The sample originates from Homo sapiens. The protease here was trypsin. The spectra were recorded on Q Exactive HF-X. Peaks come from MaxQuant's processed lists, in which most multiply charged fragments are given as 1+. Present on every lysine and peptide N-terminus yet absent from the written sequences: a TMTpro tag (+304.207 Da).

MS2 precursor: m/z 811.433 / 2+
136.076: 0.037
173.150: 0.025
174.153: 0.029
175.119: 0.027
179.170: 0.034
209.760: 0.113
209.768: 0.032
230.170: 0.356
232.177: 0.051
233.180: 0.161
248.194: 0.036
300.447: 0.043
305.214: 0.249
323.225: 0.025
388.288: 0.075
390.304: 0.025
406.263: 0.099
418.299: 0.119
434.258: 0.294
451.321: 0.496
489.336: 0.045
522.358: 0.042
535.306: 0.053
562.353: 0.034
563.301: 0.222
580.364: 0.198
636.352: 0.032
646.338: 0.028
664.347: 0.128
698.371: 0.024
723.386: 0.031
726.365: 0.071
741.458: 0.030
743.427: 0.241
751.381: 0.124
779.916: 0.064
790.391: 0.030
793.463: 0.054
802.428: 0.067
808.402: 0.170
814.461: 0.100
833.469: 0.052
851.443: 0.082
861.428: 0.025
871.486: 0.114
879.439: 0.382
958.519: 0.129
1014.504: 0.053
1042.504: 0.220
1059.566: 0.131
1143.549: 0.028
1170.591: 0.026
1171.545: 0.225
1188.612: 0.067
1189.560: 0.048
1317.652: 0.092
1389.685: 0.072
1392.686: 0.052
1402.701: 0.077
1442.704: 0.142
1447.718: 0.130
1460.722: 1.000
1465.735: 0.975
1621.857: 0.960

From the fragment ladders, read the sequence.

With a charge of 2+, the precursor at m/z 811.433 amounts to 1620.851 Da as a neutral molecule.

The y series is read from the C-terminus and starts from water plus a proton (19.018):
y1 451.321: +432.303 = K(+304.21)
y2 580.364: +129.043 = E
y3 743.427: +163.063 = Y
y4 814.461: +71.034 = A
y5 871.486: +57.025 = G
y6 958.519: +87.033 = S
y7 1059.566: +101.047 = T
y8 1188.612: +129.046 = E
Final y -> MH+: 433.25 = E with the terminal +304.21

b ions read from the N-terminal end; the starting point is a proton (1.007):
b1 434.258: +433.251 = E with the terminal +304.21
b2 563.301: +129.043 = E
b3 664.347: +101.046 = T
b4 751.381: +87.034 = S
b5 808.402: +57.021 = G
b6 879.439: +71.037 = A
b7 1042.504: +163.065 = Y
b8 1171.545: +129.041 = E
From the end of the b ladder to the whole peptide (MH+, less water): 432.30 = K(+304.21)

Matched to EETSGAYEK, 1620.849 Da calc.

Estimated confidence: 99%
Annotated peaks:
136.076: imm. Y
305.214: whole tag
406.263: a1+
434.258: b1+
451.321: y1+
535.306: a2+
562.353: y2-H2O+
563.301: b2+
580.364: y2+
636.352: a3+
646.338: b3-H2O+
664.347: b3+
723.386: a4+
743.427: y3+
751.381: b4+
790.391: b5-H2O+
802.428: precursor-H2O++
808.402: b5+
814.461: y4+
851.443: a6+
861.428: b6-H2O+
871.486: y5+
879.439: b6+
958.519: y6+
1014.504: a7+
1042.504: b7+
1059.566: y7+
1143.549: a8+
1170.591: y8-H2O+
1171.545: b8+
1188.612: y8+
1621.857: precursor+